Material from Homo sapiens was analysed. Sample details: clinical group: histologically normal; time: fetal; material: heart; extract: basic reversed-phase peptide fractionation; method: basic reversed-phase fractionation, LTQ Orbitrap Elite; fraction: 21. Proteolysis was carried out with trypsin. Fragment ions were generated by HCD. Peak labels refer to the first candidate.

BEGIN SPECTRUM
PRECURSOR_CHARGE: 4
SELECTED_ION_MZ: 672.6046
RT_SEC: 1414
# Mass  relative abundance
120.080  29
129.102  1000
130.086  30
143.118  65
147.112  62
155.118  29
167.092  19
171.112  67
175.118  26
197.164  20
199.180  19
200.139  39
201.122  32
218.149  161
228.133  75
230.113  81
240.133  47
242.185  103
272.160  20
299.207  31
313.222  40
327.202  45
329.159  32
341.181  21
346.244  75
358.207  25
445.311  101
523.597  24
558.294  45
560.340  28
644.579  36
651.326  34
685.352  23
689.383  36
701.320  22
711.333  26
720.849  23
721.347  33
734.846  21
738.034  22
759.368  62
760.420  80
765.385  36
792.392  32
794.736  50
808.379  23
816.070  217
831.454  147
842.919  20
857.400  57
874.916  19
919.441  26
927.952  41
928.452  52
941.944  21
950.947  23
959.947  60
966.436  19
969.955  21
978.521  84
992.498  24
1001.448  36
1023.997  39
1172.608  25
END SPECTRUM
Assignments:
147.112  y1+
218.149  y2+
346.244  y3+
445.311  y4+
560.340  y5+
689.383  y6+
760.420  y7+
831.454  y8+
978.521  y9+
558.294  y10++
1172.608  y11+
651.326  y12++
765.385  y14++
959.947  y18++
1023.997  y19++
759.368  y21+++
792.392  y22+++
816.070  y23+++
242.185  b2+
313.222  b3+
129.102  y1-H2O+
130.086  y1-NH3+
200.139  y2-H2O+
201.122  y2-NH3+
272.160  y5-NH3++
927.952  y18-CH4SO++
950.947  y18-H2O++
685.352  b13-NH3++
143.118  int(AV-CO)
171.112  int(AV)
230.113  int(TQ)
299.207  int(KAV)
358.207  int(TQK)
120.080  imm F
928.452  y18-CH4SO++ isotope
Possible identities:
1. IKAVTQKGNAM(+15.99)VEEGHFAAEDVKAK | 0.99
Modified residues: oxidation on M11
Chemical formula: C116H191N33O38S
Calculated mass: 2686.3749 Da
Precursor mass error: +5.4 ppm
Intensity explained: 78%
Bonds covered: 18 of 24
Source protein: Spectrin alpha chain, non-erythrocytic 1 (SPTAN1, Q13813)
Residues: 840-864
Measured neutral mass: 2686.389 Da
Order not shown by the fragments: I1-K2, T5-Q6, G8-M11, V12-E13